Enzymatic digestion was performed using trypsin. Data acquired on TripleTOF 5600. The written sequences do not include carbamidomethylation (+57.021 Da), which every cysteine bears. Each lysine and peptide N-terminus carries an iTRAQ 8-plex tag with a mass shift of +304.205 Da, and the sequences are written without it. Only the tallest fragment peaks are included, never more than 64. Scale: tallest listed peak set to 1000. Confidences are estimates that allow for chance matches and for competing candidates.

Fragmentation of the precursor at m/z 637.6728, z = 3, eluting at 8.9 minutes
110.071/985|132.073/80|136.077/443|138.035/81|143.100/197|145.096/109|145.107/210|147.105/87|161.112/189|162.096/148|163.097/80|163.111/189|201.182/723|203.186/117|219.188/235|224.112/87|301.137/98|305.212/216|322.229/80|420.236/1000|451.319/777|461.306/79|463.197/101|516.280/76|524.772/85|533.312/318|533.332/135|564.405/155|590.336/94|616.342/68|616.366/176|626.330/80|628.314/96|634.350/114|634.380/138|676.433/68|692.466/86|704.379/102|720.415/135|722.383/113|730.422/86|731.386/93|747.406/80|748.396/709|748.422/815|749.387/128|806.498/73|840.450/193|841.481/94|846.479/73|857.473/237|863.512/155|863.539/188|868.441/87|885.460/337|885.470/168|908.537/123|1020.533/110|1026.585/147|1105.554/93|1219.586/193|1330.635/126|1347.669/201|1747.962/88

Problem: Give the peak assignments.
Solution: 110.071 imm(H), 136.077 imm(Y), 305.212 intact tag, 420.236 b1, 451.319 y1, 463.197 internal YGNQ, 524.772 b6++, 533.332 b2, 564.405 y2, 616.366 b3-H2O, 634.380 b3, 692.466 y3, 720.415 a4, 722.383 b10-NH3++, 730.422 b4-H2O, 731.386 b4-NH3, 748.422 b4, 806.498 y4, 846.479 y5-NH3, 857.473 a5, 863.512 y5, 868.441 b5-NH3, 885.470 b5, 1026.585 y6, 1105.554 b7, 1219.586 b8, 1330.635 b9-NH3, 1347.669 b9

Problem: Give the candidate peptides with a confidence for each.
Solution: DITNHYGNQIK
Certainty: 0.99

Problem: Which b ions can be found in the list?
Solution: b1, b2, b3, b4, b5, b6, b7, b8 and b9.